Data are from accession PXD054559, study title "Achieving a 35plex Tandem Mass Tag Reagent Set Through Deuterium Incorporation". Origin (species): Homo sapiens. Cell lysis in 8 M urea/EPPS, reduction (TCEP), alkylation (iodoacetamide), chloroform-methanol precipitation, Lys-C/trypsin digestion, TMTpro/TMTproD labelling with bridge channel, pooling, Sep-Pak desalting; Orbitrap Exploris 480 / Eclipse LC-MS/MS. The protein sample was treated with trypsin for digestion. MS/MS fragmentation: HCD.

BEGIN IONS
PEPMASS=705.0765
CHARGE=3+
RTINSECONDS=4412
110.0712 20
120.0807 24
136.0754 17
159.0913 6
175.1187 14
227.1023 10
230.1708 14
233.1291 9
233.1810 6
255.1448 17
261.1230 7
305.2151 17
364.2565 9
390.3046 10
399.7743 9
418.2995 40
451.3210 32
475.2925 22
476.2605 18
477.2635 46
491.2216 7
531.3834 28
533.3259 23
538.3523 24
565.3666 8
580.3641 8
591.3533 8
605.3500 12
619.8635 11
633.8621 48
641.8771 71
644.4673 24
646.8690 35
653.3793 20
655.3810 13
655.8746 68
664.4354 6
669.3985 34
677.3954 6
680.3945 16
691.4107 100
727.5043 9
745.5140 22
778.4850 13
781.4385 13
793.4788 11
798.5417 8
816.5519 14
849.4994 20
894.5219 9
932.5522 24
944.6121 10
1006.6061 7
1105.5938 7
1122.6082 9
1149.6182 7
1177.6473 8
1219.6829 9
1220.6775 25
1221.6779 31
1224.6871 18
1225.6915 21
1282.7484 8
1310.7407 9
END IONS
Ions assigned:
418.30	b(1)
451.32	y(1)
531.38	b(2)
644.47	b(3)
538.35	y(2)
745.51	b(4)
653.38	y(3)
305.22	tag ion
816.55	b(5)
781.44	y(4)
944.61	b(6)
390.30	a(1)
727.50	b(4)-H2O
894.52	y(5)
798.54	b(5)-H2O
Ranking:
* (tmtpro)-LLLTAQQM(ox)LQDSK(tmtpro) (0.99)
Modified residues: a TMTpro tag on the N-terminus, oxidation on M8 and a TMTpro tag on K13; Backbone bonds with an ion: 11 of 12; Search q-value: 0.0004; Species: Homo sapiens; Measured neutral mass: 2112.208 Da